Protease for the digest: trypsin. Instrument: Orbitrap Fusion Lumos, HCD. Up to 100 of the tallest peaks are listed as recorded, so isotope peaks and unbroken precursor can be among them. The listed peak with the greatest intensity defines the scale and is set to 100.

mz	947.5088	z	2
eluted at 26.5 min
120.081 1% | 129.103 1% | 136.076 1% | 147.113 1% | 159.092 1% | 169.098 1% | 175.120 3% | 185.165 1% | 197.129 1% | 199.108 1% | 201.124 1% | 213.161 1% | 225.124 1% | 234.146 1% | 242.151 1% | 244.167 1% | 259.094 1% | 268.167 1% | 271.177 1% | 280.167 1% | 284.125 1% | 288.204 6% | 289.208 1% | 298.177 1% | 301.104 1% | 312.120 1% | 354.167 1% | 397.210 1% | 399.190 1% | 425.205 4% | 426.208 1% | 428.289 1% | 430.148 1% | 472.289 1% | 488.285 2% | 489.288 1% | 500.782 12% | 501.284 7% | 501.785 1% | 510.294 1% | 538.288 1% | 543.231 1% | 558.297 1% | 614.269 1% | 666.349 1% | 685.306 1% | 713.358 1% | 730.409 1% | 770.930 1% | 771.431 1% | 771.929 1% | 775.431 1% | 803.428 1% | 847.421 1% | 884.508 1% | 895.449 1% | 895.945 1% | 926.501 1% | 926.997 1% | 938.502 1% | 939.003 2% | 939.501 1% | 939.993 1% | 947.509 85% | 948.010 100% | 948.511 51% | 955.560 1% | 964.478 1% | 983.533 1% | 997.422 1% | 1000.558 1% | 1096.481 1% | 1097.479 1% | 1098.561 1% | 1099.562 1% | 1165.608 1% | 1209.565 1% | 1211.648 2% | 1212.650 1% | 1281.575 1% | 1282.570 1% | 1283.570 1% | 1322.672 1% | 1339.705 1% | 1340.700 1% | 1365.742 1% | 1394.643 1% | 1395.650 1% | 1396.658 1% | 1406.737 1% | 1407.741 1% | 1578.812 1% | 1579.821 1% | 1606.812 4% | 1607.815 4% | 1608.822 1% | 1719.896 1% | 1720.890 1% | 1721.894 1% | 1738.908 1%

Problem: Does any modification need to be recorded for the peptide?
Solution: Yes, the peptide is modified: cyclisation to pyroglutamate on the N-terminus.

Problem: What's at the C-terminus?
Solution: Residue: arginine (R).

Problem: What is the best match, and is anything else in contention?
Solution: [Gln->pyro-Glu]-QLEALQLDGGRLEAELR - 99%

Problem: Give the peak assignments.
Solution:
mz,ion
948.010,prec++ isotope
947.509,prec++
948.511,prec++ 2nd isotope
500.782,y9++
501.284,y9++ isotope
288.204,y2
1606.812,b15
425.205,b4
1607.815,b15 isotope
175.120,y1
488.285,y4
939.003,prec-NH3++
1211.648,y11-NH3
1098.561,y10-NH3
770.930,y14++
939.501,prec-NH3++ isotope
1608.822,b15 2nd isotope
771.431,y14++ isotope
354.167,b3
1406.737,b13
538.288,b5
1407.741,b13 isotope
1720.890,b16 isotope
501.785,y9++ 2nd isotope
1099.562,y10-NH3 isotope
1339.705,y12-NH3
983.533,y9-NH3
397.210,a4
938.502,prec-H2O++
1719.896,b16
1340.700,y12-NH3 isotope
730.409,y6
1212.650,y11-NH3 isotope
1000.558,y9
426.208,b4 isotope
510.294,a5
197.129,a2
1578.812,a15
1721.894,b16 2nd isotope
771.929,y14++ 2nd isotope
225.124,b2
926.501,y8-NH3
242.151,int LQ
289.208,y2 isotope
489.288,y4 isotope
1579.821,a15 isotope
271.177,y2-NH3
666.349,b6
558.297,y10++

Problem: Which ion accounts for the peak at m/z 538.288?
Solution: What appears at m/z 538.288 is b5, namely the first 5 residues (QLEAL), charge 1+.

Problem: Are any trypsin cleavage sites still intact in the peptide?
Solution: No cut occurred after R11, so the count is 1.

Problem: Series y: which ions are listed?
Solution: y1, y2, y4, y6, y9, y10 and y14.